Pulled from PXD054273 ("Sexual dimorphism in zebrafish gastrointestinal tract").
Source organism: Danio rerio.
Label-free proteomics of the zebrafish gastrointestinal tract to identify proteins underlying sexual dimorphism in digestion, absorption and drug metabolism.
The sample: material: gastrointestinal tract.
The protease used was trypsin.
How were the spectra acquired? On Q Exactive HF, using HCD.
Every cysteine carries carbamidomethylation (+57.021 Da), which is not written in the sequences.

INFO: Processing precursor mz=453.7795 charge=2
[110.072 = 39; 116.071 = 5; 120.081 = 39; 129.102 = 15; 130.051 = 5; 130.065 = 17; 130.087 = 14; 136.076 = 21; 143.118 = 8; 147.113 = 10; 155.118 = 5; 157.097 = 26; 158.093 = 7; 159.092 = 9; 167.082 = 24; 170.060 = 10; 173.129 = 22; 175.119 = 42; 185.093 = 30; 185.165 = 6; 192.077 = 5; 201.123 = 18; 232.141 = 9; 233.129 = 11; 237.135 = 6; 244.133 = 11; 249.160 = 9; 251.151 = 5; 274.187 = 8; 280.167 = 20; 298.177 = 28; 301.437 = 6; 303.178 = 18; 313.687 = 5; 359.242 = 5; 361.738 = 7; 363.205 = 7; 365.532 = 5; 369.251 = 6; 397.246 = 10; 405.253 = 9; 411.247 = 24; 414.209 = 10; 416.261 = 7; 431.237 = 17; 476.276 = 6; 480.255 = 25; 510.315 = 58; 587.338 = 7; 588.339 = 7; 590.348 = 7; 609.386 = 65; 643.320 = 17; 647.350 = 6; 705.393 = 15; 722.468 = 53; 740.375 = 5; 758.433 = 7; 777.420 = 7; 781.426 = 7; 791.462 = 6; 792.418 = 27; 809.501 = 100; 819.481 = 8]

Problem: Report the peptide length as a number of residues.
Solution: Length: 8 residues.

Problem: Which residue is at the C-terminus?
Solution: Arginine [R].

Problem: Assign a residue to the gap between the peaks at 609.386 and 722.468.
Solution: Observed difference: 113.082. Matching residue: leucine or isoleucine (L/I). Residue mass: 113.084.

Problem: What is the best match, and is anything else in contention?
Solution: PSLVVHVR, 99%

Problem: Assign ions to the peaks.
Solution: 110.072 imm. H; 157.097 a2; 158.093 y1-NH3; 167.082 b2-H2O; 173.129 internal-SL-CO; 175.119 y1; 185.093 b2; 201.123 internal-SL; 237.135 internal-VH; 274.187 y2; 280.167 b3-H2O; 298.177 b3; 361.738 y6++; 369.251 a4; 397.246 b4; 405.253 y7++; 411.247 y3; 510.315 y4; 609.386 y5; 722.468 y6; 809.501 y7

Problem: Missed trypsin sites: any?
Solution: None.